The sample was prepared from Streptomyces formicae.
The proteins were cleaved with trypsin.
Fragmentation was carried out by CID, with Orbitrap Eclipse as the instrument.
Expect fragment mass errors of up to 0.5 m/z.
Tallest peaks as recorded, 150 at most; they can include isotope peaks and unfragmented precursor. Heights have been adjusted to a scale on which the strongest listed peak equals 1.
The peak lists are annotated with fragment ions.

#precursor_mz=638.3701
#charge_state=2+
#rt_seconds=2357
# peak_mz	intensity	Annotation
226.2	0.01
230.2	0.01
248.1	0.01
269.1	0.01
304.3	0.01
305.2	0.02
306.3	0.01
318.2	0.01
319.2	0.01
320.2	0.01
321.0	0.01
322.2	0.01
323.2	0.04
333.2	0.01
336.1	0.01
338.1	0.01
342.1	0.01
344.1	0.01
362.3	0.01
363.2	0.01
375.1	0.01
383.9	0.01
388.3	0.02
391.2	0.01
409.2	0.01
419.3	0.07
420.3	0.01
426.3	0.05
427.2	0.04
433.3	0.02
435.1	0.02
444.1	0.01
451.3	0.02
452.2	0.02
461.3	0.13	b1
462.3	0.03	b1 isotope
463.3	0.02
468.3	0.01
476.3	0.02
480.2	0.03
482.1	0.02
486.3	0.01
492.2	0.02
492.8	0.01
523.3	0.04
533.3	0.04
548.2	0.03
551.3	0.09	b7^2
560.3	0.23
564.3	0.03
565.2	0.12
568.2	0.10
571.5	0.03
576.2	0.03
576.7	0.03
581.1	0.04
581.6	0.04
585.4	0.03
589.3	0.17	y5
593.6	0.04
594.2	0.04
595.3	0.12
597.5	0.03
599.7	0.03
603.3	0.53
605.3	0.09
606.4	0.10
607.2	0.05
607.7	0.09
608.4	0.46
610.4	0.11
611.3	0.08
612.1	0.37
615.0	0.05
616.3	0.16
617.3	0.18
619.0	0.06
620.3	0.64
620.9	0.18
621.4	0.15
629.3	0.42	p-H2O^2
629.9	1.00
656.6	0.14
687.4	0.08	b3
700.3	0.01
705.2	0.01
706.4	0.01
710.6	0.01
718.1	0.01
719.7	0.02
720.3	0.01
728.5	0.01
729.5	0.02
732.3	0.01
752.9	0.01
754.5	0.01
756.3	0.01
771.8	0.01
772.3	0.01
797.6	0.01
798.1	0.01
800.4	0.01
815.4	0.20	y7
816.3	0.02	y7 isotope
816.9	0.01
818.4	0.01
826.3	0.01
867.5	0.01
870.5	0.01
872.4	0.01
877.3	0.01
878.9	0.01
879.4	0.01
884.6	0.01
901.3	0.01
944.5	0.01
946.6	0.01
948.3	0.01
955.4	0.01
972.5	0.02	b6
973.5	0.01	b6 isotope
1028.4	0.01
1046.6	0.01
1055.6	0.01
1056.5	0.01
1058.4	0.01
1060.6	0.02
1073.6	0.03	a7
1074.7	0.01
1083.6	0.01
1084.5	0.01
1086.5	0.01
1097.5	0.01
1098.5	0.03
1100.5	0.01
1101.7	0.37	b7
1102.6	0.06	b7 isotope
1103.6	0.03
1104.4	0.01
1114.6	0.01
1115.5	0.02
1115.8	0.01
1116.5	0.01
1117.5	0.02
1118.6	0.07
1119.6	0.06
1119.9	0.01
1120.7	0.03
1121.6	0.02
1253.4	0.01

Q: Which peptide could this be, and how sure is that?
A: (tmtpro)-RPELTAER
How sure: almost certain

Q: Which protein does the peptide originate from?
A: Siderophore biosynthesis non-ribosomal peptide synthetase modules (KY5_3423, A0A291Q9R1), residues 824 to 831.